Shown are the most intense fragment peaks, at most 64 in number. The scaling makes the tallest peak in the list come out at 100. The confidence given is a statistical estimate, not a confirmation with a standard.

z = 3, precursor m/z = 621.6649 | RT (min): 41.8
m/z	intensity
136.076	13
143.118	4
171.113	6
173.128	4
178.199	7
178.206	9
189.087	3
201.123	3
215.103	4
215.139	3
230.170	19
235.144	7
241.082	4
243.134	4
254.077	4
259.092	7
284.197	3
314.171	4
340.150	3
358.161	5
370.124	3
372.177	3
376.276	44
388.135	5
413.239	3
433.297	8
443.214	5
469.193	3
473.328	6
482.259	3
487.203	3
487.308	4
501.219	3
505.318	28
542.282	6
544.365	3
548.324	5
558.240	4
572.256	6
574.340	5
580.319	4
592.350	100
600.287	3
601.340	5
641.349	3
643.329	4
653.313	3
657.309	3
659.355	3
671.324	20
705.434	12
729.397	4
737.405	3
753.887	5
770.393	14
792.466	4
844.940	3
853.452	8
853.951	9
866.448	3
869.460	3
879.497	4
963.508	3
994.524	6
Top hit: VALEEEVVDSSISEK(+229.16), secure
Calculated monoisotopic mass: 1861.9723 Da; Precursor error: +0.3 ppm; Matched intensity: 72%; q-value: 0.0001; Organism: Mus musculus; Measured neutral mass: 1861.973 Da
Annotated peaks: y1 376.276; y2 505.318; y3 592.350; y4 705.434; y5 792.466; y6 879.497; y7 994.524; b2 171.113; b3 284.197; b4 413.239; b5 542.282; b6 671.324; b7 770.393; b8 869.460; y2-H2O 487.308; y3-H2O 574.340; b6-H2O 653.313; a2 143.118; a6 643.329; int(SI-CO) 173.128; int(SI) 201.123; int(VD) 215.103; int(LE-CO) 215.139; int(EE-H2O) 241.082; int(LE) 243.134; int(EE) 259.092; int(ALE) 314.171; int(EEV-H2O) 340.150; int(EEV) 358.161; int(EEE-H2O) 370.124; int(LEE) 372.177; int(EEE) 388.135; int(ALEE) 443.214; int(EEEV) 487.203; int(LEEE) 501.219; whole tag 230.170

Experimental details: The analysed material came from Mus musculus. Experimental condition: run type: fraction series; material: liver; genotype: Hlcs floxed; time: 24 h fasted; tmt mix: eGFP-injected control and iCre-injected Hlcs liver knockout; fraction: 1. Digestion of the proteins employed trypsin. Data were collected with HCD fragmentation on Orbitrap Fusion Lumos.